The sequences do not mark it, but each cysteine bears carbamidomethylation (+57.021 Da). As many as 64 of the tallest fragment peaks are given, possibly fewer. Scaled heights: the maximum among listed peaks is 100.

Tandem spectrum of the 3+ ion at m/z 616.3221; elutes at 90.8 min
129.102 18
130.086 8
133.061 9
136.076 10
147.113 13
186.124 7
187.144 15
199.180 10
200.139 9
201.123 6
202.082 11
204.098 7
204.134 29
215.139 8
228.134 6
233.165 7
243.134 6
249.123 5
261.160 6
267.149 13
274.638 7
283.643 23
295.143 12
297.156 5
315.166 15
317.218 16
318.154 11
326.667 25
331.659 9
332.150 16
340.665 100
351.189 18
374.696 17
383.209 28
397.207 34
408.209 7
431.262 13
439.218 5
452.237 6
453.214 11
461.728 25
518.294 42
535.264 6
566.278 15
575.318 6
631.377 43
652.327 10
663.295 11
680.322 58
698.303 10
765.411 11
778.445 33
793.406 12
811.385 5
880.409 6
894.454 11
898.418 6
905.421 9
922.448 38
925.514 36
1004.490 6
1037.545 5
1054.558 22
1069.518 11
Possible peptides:
1. RGHTNNLEFFLSNIGK, 99%
Intensity explained: 82%
Bonds covered: 13 of 15
Precursor neutral mass: 1845.944 Da
Order not fixed by the main ion series: R1-H3
Labelled peaks:
129.102 18 y1-H2O
130.086 8 y1-NH3
133.061 9 unassigned
136.076 10 unassigned
147.113 13 y1
186.124 7 y2-H2O
187.144 15 unassigned
199.180 10 unassigned
200.139 9 int NL-CO
201.123 6 int LS
202.082 11 int SN
204.098 7 unassigned
204.134 29 y2
215.139 8 int LE-CO
228.134 6 int NL
233.165 7 int FL-CO
243.134 6 int LE
249.123 5 unassigned
261.160 6 int FL
267.149 13 int FF-CO
274.638 7 b5-H2O^2
283.643 23 b5^2
295.143 12 int FF
297.156 5 int LSN-H2O
315.166 15 int LSN
317.218 16 y3
318.154 11 unassigned
326.667 25 unassigned
331.659 9 b6-H2O^2
332.150 16 b6-NH3^2
340.665 100 b6^2
351.189 18 b3
374.696 17 unassigned
383.209 28 unassigned
397.207 34 b7^2
408.209 7 unassigned
431.262 13 y4
439.218 5 unassigned
452.237 6 b4
453.214 11 b8-NH3^2
461.728 25 b8^2
518.294 42 y5
535.264 6 b9^2
566.278 15 b5
575.318 6 y10-H2O^2
631.377 43 y6
652.327 10 a6
663.295 11 b6-NH3
680.322 58 b6
698.303 10 unassigned
765.411 11 a7
778.445 33 y7
793.406 12 b7
811.385 5 unassigned
880.409 6 unassigned
894.454 11 a8
898.418 6 unassigned
905.421 9 b8-NH3
922.448 38 b8
925.514 36 y8
1004.490 6 unassigned
1037.545 5 unassigned
1054.558 22 y9
1069.518 11 b9

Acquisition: Organism of origin: Dicentrarchus labrax. The digesting enzyme was trypsin. The mass spectrometer used for acquisition was Q Exactive.